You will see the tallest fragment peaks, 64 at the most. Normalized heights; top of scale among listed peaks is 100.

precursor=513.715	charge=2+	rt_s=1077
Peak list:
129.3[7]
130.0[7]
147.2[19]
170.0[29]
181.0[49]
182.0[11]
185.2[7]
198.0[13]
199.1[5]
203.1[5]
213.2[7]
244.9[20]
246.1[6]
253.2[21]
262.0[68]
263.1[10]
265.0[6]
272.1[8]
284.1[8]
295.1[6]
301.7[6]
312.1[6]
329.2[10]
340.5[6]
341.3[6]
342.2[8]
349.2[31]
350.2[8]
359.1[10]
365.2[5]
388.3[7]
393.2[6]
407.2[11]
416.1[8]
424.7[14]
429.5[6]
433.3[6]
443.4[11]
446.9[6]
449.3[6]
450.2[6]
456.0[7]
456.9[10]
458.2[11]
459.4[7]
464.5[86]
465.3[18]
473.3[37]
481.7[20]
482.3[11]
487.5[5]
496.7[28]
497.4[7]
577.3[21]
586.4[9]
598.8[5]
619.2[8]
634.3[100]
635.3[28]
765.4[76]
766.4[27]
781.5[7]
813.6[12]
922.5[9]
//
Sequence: NMM(+15.99)GLDSDK
ID confidence: 70%
Also possible: NM(+15.99)MGLDSDK (25%)
Same sequence; the site is what is uncertain.
From protein: Myelin protein P0 (Mpz, A0A5F8MPM4); Protein's organism: Mus musculus
Peak labels, assuming the first:
y1 147.2
y2 262.0
y3 349.2
y3 iso1 350.2
a3 365.2
b3 393.2
b4-NH3 433.3
y8^2 456.9
y4 464.5
y4 iso1 465.3
y5 577.3
y6 634.3
y6 iso1 635.3
b7 765.4
b7 iso1 766.4
y7 781.5

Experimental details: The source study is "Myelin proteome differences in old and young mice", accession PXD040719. This one is from Mus musculus. Experimental condition: strain: C57BL/6J; material: sciatic nerve myelin fraction (pooled nerves); extract: myelin isolated by sucrose gradient ultracentrifugation. Proteins were subjected to digestion with trypsin. The instrument in this experiment was Orbitrap Fusion Lumos; ions were fragmented by HCD. Fragment tolerance: 0.5 m/z.